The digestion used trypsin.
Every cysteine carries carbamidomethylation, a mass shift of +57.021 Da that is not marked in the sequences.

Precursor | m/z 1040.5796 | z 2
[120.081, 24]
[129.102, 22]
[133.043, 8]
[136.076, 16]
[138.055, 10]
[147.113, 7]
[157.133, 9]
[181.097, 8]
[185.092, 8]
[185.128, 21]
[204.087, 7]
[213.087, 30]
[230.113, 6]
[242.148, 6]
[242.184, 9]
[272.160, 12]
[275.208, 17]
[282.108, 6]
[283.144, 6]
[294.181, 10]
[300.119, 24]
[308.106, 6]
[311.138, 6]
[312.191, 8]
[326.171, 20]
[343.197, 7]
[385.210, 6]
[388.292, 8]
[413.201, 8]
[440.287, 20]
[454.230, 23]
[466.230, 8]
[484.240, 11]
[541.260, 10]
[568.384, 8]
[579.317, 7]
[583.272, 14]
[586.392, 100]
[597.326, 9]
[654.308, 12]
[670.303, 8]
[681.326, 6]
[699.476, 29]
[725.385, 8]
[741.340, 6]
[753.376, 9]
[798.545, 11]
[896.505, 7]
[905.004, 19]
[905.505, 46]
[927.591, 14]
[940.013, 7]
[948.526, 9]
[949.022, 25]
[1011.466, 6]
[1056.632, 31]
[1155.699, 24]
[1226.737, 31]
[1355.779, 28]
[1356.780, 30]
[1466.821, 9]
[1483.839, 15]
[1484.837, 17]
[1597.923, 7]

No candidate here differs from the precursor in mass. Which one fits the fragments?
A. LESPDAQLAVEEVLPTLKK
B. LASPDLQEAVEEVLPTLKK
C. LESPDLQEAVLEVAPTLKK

Which one? B, LASPDLQEAVEEVLPTLKK. The b and y ions that match come to 11 for A, 19 for B and 4 for C.

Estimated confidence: very high
Assigned peaks: y1-H2O = 129.102, y1 = 147.113, a2 = 157.133, SP internal = 185.092, b2 = 185.128, PD internal = 213.087, LQ internal = 242.148, LK internal = 242.184, b3 = 272.160, y2 = 275.208, SPD-H2O internal = 282.108, LPT-H2O internal = 294.181, SPD internal = 300.119, LPT internal = 312.191, PDL internal = 326.171, y3 = 388.292, SPDL internal = 413.201, PTLK internal = 440.287, PDLQ internal = 454.230, b5-H2O = 466.230, b5 = 484.240, y5-H2O = 568.384, b6-H2O = 579.317, PDLQE internal = 583.272, y5 = 586.392, b6 = 597.326, PDLQEA internal = 654.308, y6 = 699.476, b7 = 725.385, y7 = 798.545, y16++ = 905.004, y8 = 927.591, y17-NH3++ = 940.013, y17++ = 948.526, y9 = 1056.632, y10 = 1155.699, y11 = 1226.737, y12 = 1355.779, y12 iso1 = 1356.780, y13-NH3 = 1466.821, y13 = 1483.839, y13 iso1 = 1484.837